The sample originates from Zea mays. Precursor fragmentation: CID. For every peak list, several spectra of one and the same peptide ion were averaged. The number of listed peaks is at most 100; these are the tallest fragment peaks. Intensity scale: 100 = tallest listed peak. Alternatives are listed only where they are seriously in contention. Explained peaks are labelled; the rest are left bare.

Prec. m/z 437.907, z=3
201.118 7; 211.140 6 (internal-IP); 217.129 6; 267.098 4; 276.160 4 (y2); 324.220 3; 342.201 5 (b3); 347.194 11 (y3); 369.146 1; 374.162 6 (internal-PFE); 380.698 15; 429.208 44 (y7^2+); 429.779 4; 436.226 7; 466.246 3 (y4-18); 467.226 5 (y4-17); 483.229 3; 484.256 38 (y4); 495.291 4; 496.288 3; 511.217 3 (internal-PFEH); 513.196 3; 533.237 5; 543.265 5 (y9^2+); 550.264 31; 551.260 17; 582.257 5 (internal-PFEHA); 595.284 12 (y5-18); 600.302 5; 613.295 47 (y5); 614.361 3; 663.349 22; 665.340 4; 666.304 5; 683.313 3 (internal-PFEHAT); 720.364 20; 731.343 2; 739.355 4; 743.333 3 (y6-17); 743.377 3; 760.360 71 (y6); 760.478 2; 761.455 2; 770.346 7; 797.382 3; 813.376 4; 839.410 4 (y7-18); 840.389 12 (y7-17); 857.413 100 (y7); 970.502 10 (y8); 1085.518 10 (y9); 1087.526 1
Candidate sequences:
#1 LIDIPFEHATR - 99%
Mods: none | Formula: C60H94N16O17 | Share of listed intensity explained: 67% | Bonds covered: 8 of 10 | Order not fixed by the main ion series: T10-R11